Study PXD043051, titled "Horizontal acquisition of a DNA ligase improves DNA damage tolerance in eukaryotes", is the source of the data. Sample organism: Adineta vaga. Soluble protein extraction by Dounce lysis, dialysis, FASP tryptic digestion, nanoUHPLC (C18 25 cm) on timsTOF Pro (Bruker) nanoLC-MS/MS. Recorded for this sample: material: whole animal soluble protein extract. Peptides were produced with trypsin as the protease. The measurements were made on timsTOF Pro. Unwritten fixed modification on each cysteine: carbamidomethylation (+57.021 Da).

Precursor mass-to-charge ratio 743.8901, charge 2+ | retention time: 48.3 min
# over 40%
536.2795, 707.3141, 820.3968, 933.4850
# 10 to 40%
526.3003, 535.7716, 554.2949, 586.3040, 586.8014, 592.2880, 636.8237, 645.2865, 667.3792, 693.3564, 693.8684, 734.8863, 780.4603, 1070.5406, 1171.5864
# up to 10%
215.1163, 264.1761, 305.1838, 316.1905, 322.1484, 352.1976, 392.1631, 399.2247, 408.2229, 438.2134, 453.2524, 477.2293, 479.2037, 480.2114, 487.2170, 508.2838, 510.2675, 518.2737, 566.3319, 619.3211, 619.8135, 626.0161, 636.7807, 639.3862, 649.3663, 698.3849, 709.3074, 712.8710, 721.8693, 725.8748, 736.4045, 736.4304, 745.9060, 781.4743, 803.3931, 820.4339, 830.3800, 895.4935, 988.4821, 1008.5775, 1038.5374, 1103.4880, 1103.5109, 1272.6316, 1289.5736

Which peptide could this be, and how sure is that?
TLTTHILDLSCGR (prob. 99%)

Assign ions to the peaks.
479.2037 [y4]; 592.2880 [y5]; 707.3141 [y6]; 820.3968 [y7]; 933.4850 [y8]; 1070.5406 [y9]; 535.7716 [y9^2]; 1171.5864 [y10]; 586.3040 [y10^2]; 1272.6316 [y11]; 636.8237 [y11^2]; 693.3564 [y12^2]; 316.1905 [b3]; 554.2949 [b5]; 667.3792 [b6]; 780.4603 [b7]; 895.4935 [b8]; 1008.5775 [b9]; 215.1163 [y2-17]; 399.2247 [b4-18]; 536.2795 [b5-18]; 649.3663 [b6-18]; 619.3211 [b11-18^2]; 526.3003 [a5]; 639.3862 [a6]; 734.8863 [precursor-18^2]; 352.1976 [int THI]; 586.8014 [y10^2 13C]